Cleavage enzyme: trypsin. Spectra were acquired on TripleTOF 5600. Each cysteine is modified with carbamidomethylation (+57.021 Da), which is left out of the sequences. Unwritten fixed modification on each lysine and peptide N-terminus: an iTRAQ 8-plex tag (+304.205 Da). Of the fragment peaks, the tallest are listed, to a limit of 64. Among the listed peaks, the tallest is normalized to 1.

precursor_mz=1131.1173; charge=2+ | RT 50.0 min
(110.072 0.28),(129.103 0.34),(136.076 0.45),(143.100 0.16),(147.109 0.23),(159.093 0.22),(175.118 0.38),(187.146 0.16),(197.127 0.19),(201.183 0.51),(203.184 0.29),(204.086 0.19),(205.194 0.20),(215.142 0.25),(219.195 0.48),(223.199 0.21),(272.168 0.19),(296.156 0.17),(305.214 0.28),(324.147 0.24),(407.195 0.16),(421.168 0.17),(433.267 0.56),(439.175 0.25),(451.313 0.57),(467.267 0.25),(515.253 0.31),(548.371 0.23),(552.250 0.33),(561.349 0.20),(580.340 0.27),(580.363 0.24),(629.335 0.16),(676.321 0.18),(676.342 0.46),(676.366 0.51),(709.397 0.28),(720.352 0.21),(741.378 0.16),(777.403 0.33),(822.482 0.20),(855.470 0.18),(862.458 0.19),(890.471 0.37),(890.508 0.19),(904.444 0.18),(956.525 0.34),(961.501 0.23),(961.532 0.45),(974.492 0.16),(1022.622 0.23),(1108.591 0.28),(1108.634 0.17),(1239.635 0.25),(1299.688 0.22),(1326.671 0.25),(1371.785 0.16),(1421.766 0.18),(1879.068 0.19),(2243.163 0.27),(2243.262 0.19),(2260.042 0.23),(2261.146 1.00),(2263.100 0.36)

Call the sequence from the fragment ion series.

Precursor (2+) at m/z 1131.1173: neutral mass 2260.220 Da.

y series, read from the C-terminus, beginning at water plus a proton (19.018):
y1 451.313: +432.295 = K(+304.21)
y2 580.363: +129.050 = E
y3 709.397: +129.034 = E
y4 822.482: +113.085 = L/I
Taking the last y ion from MH+ leaves 1438.75 = a gap, not read here

Take a proton (1.007) as the start and read the b series from the N-terminus:
b1 433.267: +432.260 = Q with the terminal +304.21
b(n) 676.366: +243.099 = a gap that may be D + Q, or E + N, or G + W (this step gives no order)
b(n) 777.403: +101.037 = T
b(n) 890.471: +113.068 = L/I
b(n) 1108.591: +218.120 = a gap that may be A + F (this step gives no order)
b(n) 1239.635: +131.044 = M
b(n) 1326.671: +87.036 = S

The complement of y 822.482 lies 113.08 from b 1326.671: L/I

Together the steps give Q{243.099}TL{218.120}MSLLEEK, with each open stretch written as its mass. L is written for L/I.

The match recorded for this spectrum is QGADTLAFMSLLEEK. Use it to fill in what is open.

Gap 243.099 -> GAD (243.086)
Gap 218.120 -> AF (218.106)
Its calculated mass is 2260.223 Da, and the precursor gives 2260.220.

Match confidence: very high
Marked peaks:
451.313  y(1)
580.363  y(2)
709.397  y(3)
822.482  y(4)
1022.622  y(6)
433.267  b(1)
676.366  b(4)
777.403  b(5)
890.471  b(6)
961.532  b(7)
1108.591  b(8)
1239.635  b(9)
1326.671  b(10)
1421.766  b(11)-H2O
305.214  cleaved tag